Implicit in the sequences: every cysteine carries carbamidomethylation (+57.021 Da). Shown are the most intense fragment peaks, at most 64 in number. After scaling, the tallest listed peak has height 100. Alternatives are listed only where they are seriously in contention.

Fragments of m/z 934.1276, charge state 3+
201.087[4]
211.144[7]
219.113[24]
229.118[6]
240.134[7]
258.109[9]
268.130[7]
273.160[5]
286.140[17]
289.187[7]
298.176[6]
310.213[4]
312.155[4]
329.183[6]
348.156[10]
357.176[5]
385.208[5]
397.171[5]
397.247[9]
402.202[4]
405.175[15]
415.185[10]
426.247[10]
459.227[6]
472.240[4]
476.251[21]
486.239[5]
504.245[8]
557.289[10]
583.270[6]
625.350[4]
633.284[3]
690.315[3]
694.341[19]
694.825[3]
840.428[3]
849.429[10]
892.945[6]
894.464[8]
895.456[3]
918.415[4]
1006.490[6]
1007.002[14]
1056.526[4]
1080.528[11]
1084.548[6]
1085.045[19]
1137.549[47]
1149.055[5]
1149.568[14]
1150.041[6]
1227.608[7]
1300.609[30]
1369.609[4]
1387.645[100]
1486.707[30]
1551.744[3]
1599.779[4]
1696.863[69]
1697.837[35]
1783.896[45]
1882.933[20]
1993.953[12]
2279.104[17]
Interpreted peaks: {"289.187": "y3 +AAK", "426.247": "y4 +H", "557.289": "y5 +M", "694.341": "y6 +H", "894.464": "y8 +SL", "1080.528": "y10 +GE", "1137.549": "y11 +G", "1300.609": "y12 +Y", "1387.645": "y13 +S", "1486.707": "y14 +V", "1599.779": "y15 +L", "1696.863": "y16 +P", "1783.896": "y17 +S", "1882.933": "y18 +V", "1006.490": "y19²⁺ +E", "1084.548": "y21²⁺ +GV", "1149.055": "y22²⁺ +E", "219.113": "b2 +FA", "348.156": "b3 +E", "405.175": "b4 +G", "504.245": "b5 +V", "633.284": "b6 +E", "690.315": "b7 +G", "918.415": "b9 +VE", "1993.953": "b20", "1369.609": "y13-H2O", "840.428": "y16-NH3²⁺", "2279.104": "y22-H2O", "486.239": "b5-H2O", "476.251": "a5", "201.087": "int. AE", "211.144": "int. PL", "229.118": "int. VE", "258.109": "int. AEG", "268.130": "int. EGV-H2O", "286.140": "int. EGV", "298.176": "int. SPL", "310.213": "int. PLV", "357.176": "int. AEGV", "385.208": "int. VEGV", "397.247": "int. VSPL", "415.185": "int. EGVE"}
Candidates:
- FAEGVEGVEVSPLVSYGGESLHMHAAK (confidence 99%)
Modified residues: none; Elemental formula: C124H190N32O40S; Theoretical neutral mass: 2799.3538 Da; Matched intensity: 79%; Backbone bonds with an ion: 22 of 26; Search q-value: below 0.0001; Taxon: Sordaria macrospora

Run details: Organism: Sordaria macrospora. Protease used: trypsin.